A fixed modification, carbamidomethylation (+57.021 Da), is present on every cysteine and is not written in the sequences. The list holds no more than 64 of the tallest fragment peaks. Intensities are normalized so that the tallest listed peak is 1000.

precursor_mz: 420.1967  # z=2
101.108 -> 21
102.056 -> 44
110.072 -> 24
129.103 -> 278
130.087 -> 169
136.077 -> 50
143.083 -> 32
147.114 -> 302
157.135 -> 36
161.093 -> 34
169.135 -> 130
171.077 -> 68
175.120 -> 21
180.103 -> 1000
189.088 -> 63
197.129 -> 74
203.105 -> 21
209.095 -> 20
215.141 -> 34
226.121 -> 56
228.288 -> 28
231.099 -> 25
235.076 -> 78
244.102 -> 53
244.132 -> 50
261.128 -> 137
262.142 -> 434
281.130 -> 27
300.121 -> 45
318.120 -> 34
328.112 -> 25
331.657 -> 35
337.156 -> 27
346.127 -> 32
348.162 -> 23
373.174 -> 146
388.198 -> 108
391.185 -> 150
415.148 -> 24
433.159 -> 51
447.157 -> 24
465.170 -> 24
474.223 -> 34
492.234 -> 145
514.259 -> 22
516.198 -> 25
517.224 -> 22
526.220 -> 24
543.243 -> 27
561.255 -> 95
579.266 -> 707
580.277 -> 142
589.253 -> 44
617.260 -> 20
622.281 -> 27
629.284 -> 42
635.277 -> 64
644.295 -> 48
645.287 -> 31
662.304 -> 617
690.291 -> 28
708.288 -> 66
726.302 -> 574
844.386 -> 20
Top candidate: IM[Oxidation]STEDK (confidence 0.99)
Bonds covered: 6 of 6 | Neutral mass: 838.379 Da | Stretches of unproven order: none
Assignments:
101.11	immonium K
102.06	immonium E
129.10	y1-H2O
130.09	y1-NH3
147.11	y1
161.09	int. ST-CO
171.08	int. ST-H2O
189.09	int. ST
197.13	b2-CH4SO
203.11	int. TE-CO
231.10	int. TE
235.08	int. M[Oxidation]S
244.13	y2-H2O
261.13	b2
262.14	y2
281.13	y5-H2O++
346.13	int. TED
348.16	b3
373.17	y3-H2O
388.20	prec-CH4SO++
391.19	y3
433.16	int. STED
465.17	int. M[Oxidation]STE
474.22	y4-H2O
492.23	y4
561.26	y5-H2O
579.27	y5
629.28	b6-CH4SO
662.30	y6-CH4SO
708.29	y6-H2O
726.30	y6

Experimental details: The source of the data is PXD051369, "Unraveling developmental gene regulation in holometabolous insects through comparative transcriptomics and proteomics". Species sampled: Bombyx mori. The sample: material: whole animal; time: egg, freshly laid (white); stage: egg. Proteolysis was carried out with trypsin. Instrument = Orbitrap Exploris 480; fragmentation = HCD.